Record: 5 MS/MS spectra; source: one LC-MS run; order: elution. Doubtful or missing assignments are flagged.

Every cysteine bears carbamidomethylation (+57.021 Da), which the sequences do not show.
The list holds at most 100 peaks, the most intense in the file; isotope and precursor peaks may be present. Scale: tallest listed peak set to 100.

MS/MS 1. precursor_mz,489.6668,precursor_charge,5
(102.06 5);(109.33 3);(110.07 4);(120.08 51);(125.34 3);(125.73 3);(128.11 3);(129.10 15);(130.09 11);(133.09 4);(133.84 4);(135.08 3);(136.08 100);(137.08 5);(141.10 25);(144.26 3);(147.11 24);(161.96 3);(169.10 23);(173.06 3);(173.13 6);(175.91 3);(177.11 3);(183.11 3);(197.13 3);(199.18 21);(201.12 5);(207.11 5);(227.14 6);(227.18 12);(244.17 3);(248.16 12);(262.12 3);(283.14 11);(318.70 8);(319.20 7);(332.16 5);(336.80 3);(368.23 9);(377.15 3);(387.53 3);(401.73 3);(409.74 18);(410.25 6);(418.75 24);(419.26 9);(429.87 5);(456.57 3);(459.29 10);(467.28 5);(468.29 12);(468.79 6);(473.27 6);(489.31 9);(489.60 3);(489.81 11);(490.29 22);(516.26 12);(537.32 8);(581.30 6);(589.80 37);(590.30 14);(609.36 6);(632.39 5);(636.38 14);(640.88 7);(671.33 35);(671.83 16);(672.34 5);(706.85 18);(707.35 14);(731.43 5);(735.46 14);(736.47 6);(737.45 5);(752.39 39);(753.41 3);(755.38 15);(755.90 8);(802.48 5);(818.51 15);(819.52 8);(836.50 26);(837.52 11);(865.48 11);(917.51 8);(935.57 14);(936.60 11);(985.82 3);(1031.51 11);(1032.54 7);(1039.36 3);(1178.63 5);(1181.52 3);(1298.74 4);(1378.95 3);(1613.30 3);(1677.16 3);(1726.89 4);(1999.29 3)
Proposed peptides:
  KVTHAVVTVPAYFNDAQRQATK (prob. 0.99)
Marked peaks:
mz,ion
136.08,immonium Y
120.08,immonium F
589.80,y10^2
671.33,y11^2
836.50,b8
141.10,internal PA-CO
147.11,y1
418.75,b8^2
169.10,internal PA
409.74,b8-H2O^2
706.85,y12^2
671.83,y11^2 isotope
129.10,y1-H2O
755.38,y13^2
935.57,b9
636.38,b6
590.30,y10^2 isotope
735.46,b7
707.35,y12^2 isotope
468.29,b9^2
516.26,y9^2
248.16,y2
130.09,y1-NH3
1031.51,y9
459.29,b9-H2O^2
368.23,b7^2
755.90,b14-NH3^2
318.70,b6^2
537.32,b5
319.20,b6^2 isotope
468.79,b9^2 isotope
173.13,internal VT-CO
137.08,immonium Y isotope
731.43,y6
332.16,internal PAY
201.12,internal VT
110.07,immonium H
377.15,internal FND
262.12,internal FN
183.11,internal VT-H2O
401.73,y7^2
197.13,internal VP

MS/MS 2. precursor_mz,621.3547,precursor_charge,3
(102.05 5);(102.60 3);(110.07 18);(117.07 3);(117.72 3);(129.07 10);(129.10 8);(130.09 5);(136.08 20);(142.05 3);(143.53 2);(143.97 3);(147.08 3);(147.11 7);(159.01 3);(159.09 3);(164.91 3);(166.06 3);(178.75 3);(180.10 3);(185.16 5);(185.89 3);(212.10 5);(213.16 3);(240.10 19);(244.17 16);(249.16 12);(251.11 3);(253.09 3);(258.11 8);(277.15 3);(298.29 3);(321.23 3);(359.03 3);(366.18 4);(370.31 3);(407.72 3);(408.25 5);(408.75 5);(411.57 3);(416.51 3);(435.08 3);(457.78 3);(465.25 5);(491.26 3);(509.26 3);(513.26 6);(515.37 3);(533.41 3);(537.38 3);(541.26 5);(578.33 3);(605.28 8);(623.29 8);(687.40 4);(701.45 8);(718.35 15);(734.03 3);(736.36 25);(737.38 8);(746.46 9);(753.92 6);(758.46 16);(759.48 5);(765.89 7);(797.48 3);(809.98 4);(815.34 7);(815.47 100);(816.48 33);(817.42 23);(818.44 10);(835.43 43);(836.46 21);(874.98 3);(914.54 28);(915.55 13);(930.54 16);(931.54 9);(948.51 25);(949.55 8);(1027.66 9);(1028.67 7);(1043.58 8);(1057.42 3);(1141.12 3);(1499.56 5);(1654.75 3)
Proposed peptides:
  [+42.0106]-SQIHDIVLVGGSTRIPK (prob. 0.99)
Marked peaks:
mz,ion
815.47,y8
835.43,b7
816.48,y8 isotope
914.54,y9
736.36,b6
948.51,b8
817.42,b7-H2O
240.10,b2-H2O
110.07,immonium H
244.17,y2
758.46,y7
718.35,b6-H2O
931.54,prec^2
258.11,b2
129.10,y1-H2O
623.29,b5
147.11,y1
185.16,internal IV-CO
130.09,y1-NH3
465.25,internal HDIV
102.05,a1
366.18,internal IHD
213.16,internal IV
457.78,y9^2
797.48,y8-H2O
253.09,internal HD

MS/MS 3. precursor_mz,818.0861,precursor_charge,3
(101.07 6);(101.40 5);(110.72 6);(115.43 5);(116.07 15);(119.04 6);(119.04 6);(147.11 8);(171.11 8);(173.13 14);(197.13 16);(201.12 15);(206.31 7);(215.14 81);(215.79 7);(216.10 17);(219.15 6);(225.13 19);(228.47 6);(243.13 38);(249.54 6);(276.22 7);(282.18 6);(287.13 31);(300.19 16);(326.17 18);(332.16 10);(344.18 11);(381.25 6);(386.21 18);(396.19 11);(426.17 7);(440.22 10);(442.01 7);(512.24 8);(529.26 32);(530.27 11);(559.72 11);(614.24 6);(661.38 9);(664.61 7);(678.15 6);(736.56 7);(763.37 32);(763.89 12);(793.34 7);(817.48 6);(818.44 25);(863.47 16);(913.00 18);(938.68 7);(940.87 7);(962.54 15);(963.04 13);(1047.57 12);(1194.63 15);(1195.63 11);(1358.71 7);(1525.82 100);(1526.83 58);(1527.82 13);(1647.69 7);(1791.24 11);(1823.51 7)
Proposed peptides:
  [+42.0106]-TVTNAVVTVPAYFNDSQRQATK (prob. 0.60)
Marked peaks:
mz,ion
215.14,a2
243.13,b2
529.26,b5
763.37,y13^2
287.13,internal TNA
225.13,b2-H2O
326.17,b3-H2O
300.19,internal VVT
116.07,a1
530.27,b5 isotope
344.18,b3
147.11,y1
282.18,internal VVT-H2O
101.07,immonium Q

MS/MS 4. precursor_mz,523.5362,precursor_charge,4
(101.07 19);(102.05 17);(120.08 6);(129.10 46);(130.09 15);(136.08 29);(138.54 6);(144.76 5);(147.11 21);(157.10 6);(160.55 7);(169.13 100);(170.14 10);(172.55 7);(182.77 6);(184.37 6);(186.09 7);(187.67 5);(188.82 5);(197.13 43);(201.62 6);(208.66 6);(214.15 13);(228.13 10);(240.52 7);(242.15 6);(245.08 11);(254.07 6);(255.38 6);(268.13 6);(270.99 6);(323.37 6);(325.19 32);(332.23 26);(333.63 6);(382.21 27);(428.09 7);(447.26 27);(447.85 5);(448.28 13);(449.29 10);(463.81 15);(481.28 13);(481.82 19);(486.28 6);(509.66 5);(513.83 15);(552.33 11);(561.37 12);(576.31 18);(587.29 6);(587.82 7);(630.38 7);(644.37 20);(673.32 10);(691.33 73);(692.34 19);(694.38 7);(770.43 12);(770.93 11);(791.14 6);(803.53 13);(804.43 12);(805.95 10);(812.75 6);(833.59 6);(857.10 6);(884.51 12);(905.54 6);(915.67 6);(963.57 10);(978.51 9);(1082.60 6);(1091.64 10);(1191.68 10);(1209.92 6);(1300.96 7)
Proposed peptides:
  PVQGVAYVRFGLLDEDGKK (prob. 0.99)
Marked peaks:
mz,ion
169.13,a2
691.33,y6
129.10,y1-H2O
197.13,b2
325.19,b3
136.08,immonium Y
382.21,b4
447.26,y4
332.23,y3
147.11,y1
644.37,b12^2
101.07,immonium Q
576.31,y5
102.05,immonium E
130.09,y1-NH3
481.28,b5
245.08,internal DE
228.13,internal VQ
170.14,a2 isotope
805.95,y14^2
673.32,y6-H2O
186.09,internal QG
587.82,b11^2
120.08,immonium F
157.10,internal GV

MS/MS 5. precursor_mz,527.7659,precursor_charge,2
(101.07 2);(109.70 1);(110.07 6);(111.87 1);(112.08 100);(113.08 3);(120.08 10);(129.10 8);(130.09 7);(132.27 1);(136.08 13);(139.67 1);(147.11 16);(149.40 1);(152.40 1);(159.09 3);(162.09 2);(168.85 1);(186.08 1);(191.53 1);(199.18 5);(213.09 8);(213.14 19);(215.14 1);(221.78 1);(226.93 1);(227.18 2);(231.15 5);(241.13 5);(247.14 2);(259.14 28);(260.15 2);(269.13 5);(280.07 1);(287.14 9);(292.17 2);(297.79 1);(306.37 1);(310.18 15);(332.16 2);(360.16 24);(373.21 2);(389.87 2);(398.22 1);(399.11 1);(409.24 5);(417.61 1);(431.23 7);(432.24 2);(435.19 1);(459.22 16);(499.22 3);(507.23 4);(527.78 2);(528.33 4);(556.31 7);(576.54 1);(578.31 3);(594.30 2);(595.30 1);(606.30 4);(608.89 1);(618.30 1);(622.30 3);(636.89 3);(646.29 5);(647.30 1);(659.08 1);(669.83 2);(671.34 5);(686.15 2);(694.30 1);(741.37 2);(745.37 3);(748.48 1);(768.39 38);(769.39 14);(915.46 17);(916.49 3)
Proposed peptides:
  [+42.0106]-PFPDFVYK (prob. 0.99)
Marked peaks:
mz,ion
112.08,a1
768.39,y6
259.14,a2
360.16,internal FPD
915.46,y7
459.22,internal PDFV
147.11,y1
310.18,y2
769.39,y6 isotope
136.08,immonium Y
120.08,immonium F
287.14,b2
213.09,internal PD
129.10,y1-H2O
130.09,y1-NH3
556.31,y4
671.34,y5
269.13,b2-H2O
646.29,b5
409.24,y3
113.08,a1 isotope
499.22,b4
292.17,y2-H2O
260.15,a2 isotope
247.14,internal FV
647.30,b5 isotope

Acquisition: In terms of species, the sample is from Homo sapiens. Cleaved with trypsin. Fragmentation method: HCD.